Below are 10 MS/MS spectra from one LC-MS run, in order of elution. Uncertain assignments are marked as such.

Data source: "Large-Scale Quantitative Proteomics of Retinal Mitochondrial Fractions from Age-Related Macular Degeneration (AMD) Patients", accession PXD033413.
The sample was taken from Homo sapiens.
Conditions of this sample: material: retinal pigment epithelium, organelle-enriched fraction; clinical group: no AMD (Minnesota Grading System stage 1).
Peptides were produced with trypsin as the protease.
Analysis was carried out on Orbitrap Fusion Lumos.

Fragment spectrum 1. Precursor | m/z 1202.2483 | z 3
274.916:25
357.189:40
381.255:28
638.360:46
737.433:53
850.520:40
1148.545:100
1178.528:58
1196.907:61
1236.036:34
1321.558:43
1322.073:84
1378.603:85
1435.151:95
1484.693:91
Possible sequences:
1) KNNPAIVIIGNN[+0.9840]GQIHYDHQNDGASQALASC[+57.0215]QR, 65%
2) KNNPAIVIIGNNGQIHYDHQN[+0.9840]DGASQALASC[+57.0215]QR, 20%
Fragment ions, taking the likeliest candidate:
357.189  b_3+
638.360  b_6+
737.433  b_7+
850.520  b_8+
1148.545  y_11+
1178.528  y_21++
1236.036  y_22++
1321.558  y_24++

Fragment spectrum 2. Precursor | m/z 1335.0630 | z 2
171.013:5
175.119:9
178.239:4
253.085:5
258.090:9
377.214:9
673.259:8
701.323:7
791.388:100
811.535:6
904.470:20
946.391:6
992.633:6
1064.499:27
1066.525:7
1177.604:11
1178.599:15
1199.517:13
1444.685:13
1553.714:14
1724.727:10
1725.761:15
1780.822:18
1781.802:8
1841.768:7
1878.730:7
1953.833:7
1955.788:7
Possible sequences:
1) GTNPC[+57.0215]SVNNGDC[+57.0215]SQ[+0.9840]LC[+57.0215]LPTSETTR, 60%
2) GTNPC[+57.0215]SVNN[+0.9840]GDC[+57.0215]SQLC[+57.0215]LPTSETTR, 20%
3) GTNPC[+57.0215]SVN[+0.9840]NGDC[+57.0215]SQLC[+57.0215]LPTSETTR, 5%
Fragment ions, taking the likeliest candidate:
175.119  y_1+
258.090  internal PC[+57.0215]
377.214  y_3+
791.388  y_7+
904.470  y_8+
1064.499  y_9+
1177.604  y_10+
1178.599  y_10+ isotope
1553.714  y_13+
1725.761  y_15+
1878.730  b_17+
1953.833  y_17+

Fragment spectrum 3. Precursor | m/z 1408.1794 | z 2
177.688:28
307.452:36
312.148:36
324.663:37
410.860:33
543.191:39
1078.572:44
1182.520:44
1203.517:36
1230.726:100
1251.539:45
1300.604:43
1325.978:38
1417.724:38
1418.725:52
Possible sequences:
1) ALLHQTLYHPDQPPQC[+57.0215]APSSLQDPT isolated at M+1, 30%
Fragment ions:
1203.517  y_11+
1300.604  y_12+
1417.724  b_12+
1418.725  b_12+ isotope

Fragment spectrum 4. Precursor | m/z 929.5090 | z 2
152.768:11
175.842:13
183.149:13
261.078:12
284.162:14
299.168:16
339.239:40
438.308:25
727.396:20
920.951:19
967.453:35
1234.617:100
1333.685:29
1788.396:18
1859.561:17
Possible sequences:
1) SVPLKVPGLPMSDQYVK, 90%
PTMs: none; Mass error: -1.9 ppm; Cleavages seen: 4 of 16
Fragment ions:
284.162  b_3+
339.239  internal PLK
438.308  internal VPLK
967.453  y_8+
1234.617  y_11+
1333.685  y_12+

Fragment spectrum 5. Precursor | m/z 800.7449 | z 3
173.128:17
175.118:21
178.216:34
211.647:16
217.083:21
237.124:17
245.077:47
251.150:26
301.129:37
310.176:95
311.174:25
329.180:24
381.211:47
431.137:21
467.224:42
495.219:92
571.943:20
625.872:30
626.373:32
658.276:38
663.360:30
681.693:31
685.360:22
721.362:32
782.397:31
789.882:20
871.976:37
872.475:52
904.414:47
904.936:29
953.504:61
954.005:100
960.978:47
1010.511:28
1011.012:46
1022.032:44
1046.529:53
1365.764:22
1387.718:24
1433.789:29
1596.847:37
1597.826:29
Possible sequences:
1) DELHYTYLDTFGRPVIVAYK, 90%
PTMs: none; Mass error: -1.4 ppm; Cleavages seen: 9 of 19
Fragment ions:
217.083  a_2+
245.077  b_2+
310.176  y_2+
381.211  y_3+
467.224  a_4+
495.219  b_4+
625.872  y_11++
626.373  y_11++ isotope
658.276  b_5+
681.693  y_17+++
871.976  y_15++
872.475  y_15++ isotope
953.504  y_16++
954.005  y_16++ isotope
960.978  b_16++
1010.511  b_17++
1011.012  b_17++ isotope
1022.032  y_17++
1365.764  y_12+

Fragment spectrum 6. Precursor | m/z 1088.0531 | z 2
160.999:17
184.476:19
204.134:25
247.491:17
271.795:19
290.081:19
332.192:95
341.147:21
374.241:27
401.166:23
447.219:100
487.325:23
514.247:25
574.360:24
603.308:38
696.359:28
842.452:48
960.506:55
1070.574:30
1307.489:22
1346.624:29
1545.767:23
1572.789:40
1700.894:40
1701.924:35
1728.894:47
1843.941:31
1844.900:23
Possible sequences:
1) LC[+57.0215]LGVRPGEC[+57.0215]FGLLGVN[+0.9840]GAGK, 85%
PTMs: carbamidomethylation on C2, carbamidomethylation on C10 and deamidation on N17; Mass error: -2.7 ppm; Cleavages seen: 5 of 20
Fragment ions:
204.134  y_2+
290.081  internal EC[+57.0215]
332.192  y_4+
447.219  y_5+
603.308  y_7+
1346.624  b_12+
1572.789  b_14+
1700.894  a_16+
1728.894  b_16+
1843.941  b_17+

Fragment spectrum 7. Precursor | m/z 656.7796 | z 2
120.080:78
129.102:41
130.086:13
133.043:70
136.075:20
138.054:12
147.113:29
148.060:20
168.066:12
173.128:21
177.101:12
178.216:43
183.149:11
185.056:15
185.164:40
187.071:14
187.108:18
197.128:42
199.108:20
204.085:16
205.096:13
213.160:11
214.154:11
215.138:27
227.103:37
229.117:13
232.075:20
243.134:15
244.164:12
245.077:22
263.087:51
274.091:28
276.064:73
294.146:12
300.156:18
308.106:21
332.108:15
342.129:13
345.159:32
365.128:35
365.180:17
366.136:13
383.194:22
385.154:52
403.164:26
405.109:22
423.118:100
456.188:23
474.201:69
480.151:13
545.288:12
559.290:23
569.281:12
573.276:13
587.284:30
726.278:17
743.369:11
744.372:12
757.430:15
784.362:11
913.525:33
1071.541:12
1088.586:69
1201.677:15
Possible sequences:
1) EIC[+57.0215]ALVGFC[+57.0215]DE, 99%
PTMs: carbamidomethylation on C3 and carbamidomethylation on C9; Mass error: -2.2 ppm; Cleavages seen: 8 of 10
Fragment ions:
120.080  immonium F
133.043  immonium C(cam)
148.060  y_1+
215.138  a_2+
243.134  b_2+
245.077  y_2-H2O+
263.087  y_2+
345.159  internal IC[+57.0215]A
365.128  internal GFC[+57.0215]
385.154  b_3-H2O+
403.164  b_3+
405.109  y_3-H2O+
423.118  y_3+
456.188  b_4-H2O+
474.201  b_4+
480.151  internal GFC[+57.0215]D
559.290  a_5+
569.281  b_5-H2O+
587.284  b_5+
726.278  y_6+
743.369  b_7+

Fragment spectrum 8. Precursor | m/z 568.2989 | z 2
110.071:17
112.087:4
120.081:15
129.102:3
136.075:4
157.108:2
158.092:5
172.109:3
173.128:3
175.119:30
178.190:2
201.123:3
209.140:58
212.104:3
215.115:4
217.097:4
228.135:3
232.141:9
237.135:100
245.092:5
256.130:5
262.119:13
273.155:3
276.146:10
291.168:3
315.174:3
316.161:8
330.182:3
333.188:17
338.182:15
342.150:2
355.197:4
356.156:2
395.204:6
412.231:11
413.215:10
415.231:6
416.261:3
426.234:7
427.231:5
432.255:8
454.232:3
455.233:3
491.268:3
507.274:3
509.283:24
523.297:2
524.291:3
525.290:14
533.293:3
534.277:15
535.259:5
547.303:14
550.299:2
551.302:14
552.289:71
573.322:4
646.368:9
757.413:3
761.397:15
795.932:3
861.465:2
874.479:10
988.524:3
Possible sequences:
1) FNLDVMGALR, 99%
PTMs: none; Mass error: -2.0 ppm; Cleavages seen: 7 of 9
Fragment ions:
112.087  immonium R-NH3
120.081  immonium F
157.108  y_1-H2O+
158.092  y_1-NH3+
175.119  y_1+
245.092  b_2-NH3+
262.119  b_2+
315.174  y_6-NH3++
416.261  y_4+
547.303  y_5+
646.368  y_6+
761.397  y_7+
874.479  y_8+
988.524  y_9+

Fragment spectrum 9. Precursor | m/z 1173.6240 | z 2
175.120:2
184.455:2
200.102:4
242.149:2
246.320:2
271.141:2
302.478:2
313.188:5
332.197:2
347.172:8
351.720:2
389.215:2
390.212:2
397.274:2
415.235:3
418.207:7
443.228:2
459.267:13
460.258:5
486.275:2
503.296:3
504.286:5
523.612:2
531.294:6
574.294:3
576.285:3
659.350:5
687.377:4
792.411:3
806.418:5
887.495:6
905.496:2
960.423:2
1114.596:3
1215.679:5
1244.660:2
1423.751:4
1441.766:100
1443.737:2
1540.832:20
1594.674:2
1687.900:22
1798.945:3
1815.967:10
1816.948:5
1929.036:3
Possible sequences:
1) FAQALQFVPETQVSLLDNGLR, 99%
PTMs: none; Mass error: -1.9 ppm; Cleavages seen: 12 of 20
Fragment ions:
175.120  y_1+
200.102  internal AQ
242.149  internal LQ
271.141  internal AQA
313.188  internal QAL
347.172  b_3+
389.215  internal LQF
390.212  a_4+
418.207  b_4+
459.267  y_4+
460.258  internal ALQF
503.296  a_5+
531.294  b_5+
574.294  y_5+
659.350  b_6+
687.377  y_6+
806.418  b_7+
887.495  y_8+
905.496  b_8+
1215.679  y_11+
1423.751  y_13-H2O+
1441.766  y_13+
1540.832  y_14+
1687.900  y_15+
1798.945  y_16-NH3+
1815.967  y_16+
1929.036  y_17+

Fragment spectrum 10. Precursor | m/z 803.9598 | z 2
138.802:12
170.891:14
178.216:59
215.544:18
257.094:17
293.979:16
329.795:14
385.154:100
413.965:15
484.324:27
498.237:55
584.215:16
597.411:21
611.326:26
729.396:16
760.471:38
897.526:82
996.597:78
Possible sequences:
1) C[+39.9949]LQLIVHYIPVIR, 75%
Fragment ions:
257.094  b_2+
385.154  b_3+
484.324  y_4+
498.237  b_4+
597.411  y_5+
611.326  b_5+
760.471  y_6+
897.526  y_7+
996.597  y_8+